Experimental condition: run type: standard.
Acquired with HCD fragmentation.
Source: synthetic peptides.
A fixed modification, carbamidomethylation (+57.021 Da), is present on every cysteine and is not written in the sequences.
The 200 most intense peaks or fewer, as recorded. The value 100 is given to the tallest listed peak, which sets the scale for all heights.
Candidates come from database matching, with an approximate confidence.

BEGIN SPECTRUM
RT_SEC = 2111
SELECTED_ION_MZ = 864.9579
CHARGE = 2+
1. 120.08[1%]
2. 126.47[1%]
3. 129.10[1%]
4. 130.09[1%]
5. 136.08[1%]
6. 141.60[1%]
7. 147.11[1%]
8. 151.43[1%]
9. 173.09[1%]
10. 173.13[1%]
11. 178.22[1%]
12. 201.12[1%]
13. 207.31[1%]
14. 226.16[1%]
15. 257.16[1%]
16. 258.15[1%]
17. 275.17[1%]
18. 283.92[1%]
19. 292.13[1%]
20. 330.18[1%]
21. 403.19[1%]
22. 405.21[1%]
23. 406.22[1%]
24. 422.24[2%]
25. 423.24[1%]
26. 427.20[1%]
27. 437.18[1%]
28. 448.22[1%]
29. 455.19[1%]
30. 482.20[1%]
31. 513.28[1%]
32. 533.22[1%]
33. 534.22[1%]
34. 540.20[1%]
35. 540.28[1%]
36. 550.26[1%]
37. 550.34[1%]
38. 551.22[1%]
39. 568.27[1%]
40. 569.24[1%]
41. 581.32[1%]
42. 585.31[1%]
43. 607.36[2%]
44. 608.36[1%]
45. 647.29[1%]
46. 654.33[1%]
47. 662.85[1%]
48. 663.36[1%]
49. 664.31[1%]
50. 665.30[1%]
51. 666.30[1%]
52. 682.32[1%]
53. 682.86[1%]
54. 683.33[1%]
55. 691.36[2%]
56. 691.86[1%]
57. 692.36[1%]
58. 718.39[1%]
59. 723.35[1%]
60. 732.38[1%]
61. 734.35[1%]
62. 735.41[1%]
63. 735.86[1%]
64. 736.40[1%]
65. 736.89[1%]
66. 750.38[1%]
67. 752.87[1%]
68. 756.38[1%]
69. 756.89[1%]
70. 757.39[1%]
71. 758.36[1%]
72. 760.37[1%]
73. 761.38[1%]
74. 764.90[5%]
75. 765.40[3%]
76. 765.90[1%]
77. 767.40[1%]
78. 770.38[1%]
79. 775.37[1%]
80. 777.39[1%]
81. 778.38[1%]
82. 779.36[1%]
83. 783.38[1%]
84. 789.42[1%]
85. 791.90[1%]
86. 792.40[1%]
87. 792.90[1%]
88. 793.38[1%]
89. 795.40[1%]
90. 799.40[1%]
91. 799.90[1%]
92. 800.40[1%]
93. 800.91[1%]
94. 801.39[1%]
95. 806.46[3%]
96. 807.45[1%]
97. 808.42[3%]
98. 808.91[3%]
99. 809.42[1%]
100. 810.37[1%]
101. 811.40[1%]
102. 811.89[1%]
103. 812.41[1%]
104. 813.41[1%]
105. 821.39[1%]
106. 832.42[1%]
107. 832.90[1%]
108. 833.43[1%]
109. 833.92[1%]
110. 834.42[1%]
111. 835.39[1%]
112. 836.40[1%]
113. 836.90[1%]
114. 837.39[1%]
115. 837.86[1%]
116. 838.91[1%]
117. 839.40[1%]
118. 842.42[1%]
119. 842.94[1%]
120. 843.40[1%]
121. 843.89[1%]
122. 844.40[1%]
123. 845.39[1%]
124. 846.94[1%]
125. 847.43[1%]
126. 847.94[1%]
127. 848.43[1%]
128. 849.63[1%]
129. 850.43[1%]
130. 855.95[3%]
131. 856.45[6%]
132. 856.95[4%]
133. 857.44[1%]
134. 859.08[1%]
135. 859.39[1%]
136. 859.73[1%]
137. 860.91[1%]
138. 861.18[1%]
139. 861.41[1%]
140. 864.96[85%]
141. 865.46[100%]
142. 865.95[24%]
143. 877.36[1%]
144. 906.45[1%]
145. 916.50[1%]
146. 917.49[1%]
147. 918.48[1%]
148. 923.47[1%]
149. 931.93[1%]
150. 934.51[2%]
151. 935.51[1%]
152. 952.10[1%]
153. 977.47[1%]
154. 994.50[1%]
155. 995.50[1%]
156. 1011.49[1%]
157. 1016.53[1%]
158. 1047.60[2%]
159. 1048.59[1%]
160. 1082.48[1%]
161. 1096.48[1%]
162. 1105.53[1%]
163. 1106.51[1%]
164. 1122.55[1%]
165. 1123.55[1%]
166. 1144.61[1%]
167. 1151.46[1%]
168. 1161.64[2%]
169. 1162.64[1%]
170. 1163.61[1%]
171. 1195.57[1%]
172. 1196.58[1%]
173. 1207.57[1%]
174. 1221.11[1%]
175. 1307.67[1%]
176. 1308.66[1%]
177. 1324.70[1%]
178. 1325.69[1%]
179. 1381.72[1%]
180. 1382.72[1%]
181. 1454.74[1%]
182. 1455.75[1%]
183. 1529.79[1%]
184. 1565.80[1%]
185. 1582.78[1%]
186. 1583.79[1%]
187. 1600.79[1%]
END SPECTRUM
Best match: ISFGYNLQAQGKFQK [almost certain]
Mods: none
Precursor mass error: +1.0 ppm
Matched peaks: y1 (147.11), y2 (275.17), y3 (422.24), y4 (550.34), y5 (607.36), y6 (735.41), y7 (806.46), y8 (934.51), y9 (1047.60), y10 (1161.64), y10++ (581.32), y11 (1324.70), y11++ (662.85), y12 (1381.72), y12++ (691.36), y13++ (764.90), y14++ (808.42), b2 (201.12), b4 (405.21), b5 (568.27), b6 (682.32), b7 (795.40), b8 (923.47), b9 (994.50), b10 (1122.55), b12 (1307.67), b12++ (654.33), b13 (1454.74), b14 (1582.78), b14++ (791.90), y1-H2O (129.10), y1-NH3 (130.09), y2-H2O (257.16), y2-NH3 (258.15), y6-NH3 (718.39), y7-NH3 (789.42), y8-NH3 (917.49), y10-NH3 (1144.61), y13-NH3++ (756.38), y14-H2O++ (799.40), y14-NH3++ (799.90), b3-H2O (330.18), b5-H2O (550.26), b6-H2O (664.31), b6-NH3 (665.30), b7-H2O (777.39), b7-NH3 (778.38), b9-NH3 (977.47), b10-NH3 (1105.53), b14-NH3++ (783.38), a2 (173.13), a5 (540.28), a7 (767.40), prec-H2O++ (855.95), prec-NH3++ (856.45), prec++ (864.96), internal SFG (292.13), internal SFGY (455.19), internal FGYN (482.20), imm(F) (120.08), imm(Y) (136.08), b4 13C (406.22), y3 13C (423.24), y5 13C (608.36), y11++ 13C (663.36), b6-NH3 13C (666.30), y12++ 13C (691.86), y12++ 13C2 (692.36), y13++ 13C (765.40), y13++ 13C2 (765.90), b14++ 13C (792.40), b14++ 13C2 (792.90), y14-NH3++ 13C (800.40), y14-NH3++ 13C2 (800.91), y7 13C (807.45), y14++ 13C (808.91), y14++ 13C2 (809.42), prec-NH3++ 13C (856.95), prec++ 13C (865.46), prec++ 13C2 (865.95), y8 13C (935.51), b9 13C (995.50), b10 13C (1123.55), y10 13C (1162.64), b12 13C (1308.66), y12 13C (1382.72), b13 13C (1455.75), b14 13C (1583.79)